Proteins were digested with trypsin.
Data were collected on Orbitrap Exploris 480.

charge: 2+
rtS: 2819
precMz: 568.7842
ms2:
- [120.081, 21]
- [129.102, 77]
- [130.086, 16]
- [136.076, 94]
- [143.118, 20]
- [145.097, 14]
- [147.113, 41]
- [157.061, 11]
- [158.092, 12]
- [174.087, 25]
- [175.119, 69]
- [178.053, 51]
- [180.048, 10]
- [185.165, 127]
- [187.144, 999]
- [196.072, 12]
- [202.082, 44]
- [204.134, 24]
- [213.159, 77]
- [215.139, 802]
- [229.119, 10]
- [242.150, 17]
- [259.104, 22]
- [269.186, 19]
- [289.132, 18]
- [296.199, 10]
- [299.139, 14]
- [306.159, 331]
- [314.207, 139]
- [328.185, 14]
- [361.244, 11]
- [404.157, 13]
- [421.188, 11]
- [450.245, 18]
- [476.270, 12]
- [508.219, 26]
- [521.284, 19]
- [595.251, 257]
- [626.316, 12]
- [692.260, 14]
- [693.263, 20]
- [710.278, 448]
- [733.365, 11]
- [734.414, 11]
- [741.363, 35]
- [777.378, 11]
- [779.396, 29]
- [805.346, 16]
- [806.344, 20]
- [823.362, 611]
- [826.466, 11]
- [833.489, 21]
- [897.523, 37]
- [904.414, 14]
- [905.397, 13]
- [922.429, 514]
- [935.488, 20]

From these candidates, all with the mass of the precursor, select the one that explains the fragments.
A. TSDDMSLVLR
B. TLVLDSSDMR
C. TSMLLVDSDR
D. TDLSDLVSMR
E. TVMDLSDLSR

Selected: B, TLVLDSSDMR.

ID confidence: near certain, 99%
Fragment annotation:
ion	m/z
a2	187.144
b2	215.139
y7	823.362
y8	922.429
y6	710.278
y2	306.159
y5	595.251
b3	314.207
int LV-CO	185.165
int LV	213.159
y1	175.119
y4	508.219
y2-NH3	289.132
y7-H2O	805.346
y8-H2O	904.414
int VLD	328.185
y6-H2O	692.260
y3-NH3	404.157
y8-NH3	905.397
y1-NH3	158.092
y3	421.188
int LD	229.119
b3-H2O	296.199